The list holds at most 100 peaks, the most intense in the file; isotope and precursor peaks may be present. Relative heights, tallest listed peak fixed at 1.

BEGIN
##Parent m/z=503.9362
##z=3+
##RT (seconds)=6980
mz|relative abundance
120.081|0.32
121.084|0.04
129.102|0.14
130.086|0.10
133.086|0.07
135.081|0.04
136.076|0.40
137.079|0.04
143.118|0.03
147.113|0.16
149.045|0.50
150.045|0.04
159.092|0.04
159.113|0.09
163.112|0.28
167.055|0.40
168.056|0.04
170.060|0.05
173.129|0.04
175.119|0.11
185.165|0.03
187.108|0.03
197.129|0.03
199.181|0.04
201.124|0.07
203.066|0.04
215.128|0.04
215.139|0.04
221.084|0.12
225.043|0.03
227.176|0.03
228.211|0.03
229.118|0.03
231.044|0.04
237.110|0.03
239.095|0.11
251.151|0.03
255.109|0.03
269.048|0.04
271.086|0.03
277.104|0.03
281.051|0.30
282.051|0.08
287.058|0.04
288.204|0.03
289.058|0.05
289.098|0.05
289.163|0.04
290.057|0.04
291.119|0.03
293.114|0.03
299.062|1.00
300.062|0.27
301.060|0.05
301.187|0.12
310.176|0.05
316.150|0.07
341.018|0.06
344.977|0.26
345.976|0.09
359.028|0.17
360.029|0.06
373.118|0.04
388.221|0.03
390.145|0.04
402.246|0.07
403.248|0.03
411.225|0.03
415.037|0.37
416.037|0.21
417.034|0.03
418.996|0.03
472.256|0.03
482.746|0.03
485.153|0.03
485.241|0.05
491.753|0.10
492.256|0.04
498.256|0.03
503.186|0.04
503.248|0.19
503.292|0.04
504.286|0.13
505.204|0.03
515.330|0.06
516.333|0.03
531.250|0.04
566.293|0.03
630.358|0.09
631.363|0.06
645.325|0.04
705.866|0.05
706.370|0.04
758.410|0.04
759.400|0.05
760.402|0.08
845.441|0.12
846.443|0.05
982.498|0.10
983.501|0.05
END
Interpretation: VSDILHSLFSTYK
Confidence: 0.99
Mods: none; Molecular formula: C70H108N16O21; Precursor mass error: -0.5 ppm; Explained intensity: 23%; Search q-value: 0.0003; Protein match: Ran-binding protein 6 (RANBP6, O60518); Position in protein: 850-862; Protein's organism: Homo sapiens; Neutral mass: 1508.787 Da; Residues whose order the peaks leave open: D3-L5
Fragment assignments: 147.11 is y1 | 310.18 is y2 | 411.23 is y3 | 498.26 is y4 | 645.33 is y5 | 758.41 is y6 | 845.44 is y7 | 982.50 is y8 | 491.75 is y8++ | 705.87 is y12++ | 187.11 is b2 | 129.10 is y1-H2O | 130.09 is y1-NH3 | 482.75 is y8-H2O++ | 159.11 is a2 | 316.15 is internal-SDI | 120.08 is immonium F | 136.08 is immonium Y | 121.08 is immonium F 13C | 137.08 is immonium Y 13C | 492.26 is y8++ 13C | 706.37 is y12++ 13C | 846.44 is y7 13C | 983.50 is y8 13C
Further peaks fit a co-eluting peptide: QM[Oxidation]NPFIEDILNR (3+), giving 175.12 is y1 | 289.16 is y2 | 390.15 is b3 | 402.25 is y3 | 515.33 is y4 | 630.36 is y5 | 759.40 is y6

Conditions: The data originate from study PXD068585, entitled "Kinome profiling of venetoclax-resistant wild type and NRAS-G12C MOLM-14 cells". Sample from Homo sapiens. Experimental condition: strain: MOLM-14; material: cells; genotype: NRAS G12C; extract: multiplexed kinase inhibitor bead enrichment. Digestion was done with trypsin. The fragmentation method was HCD, and the measurements were made on Q Exactive HF.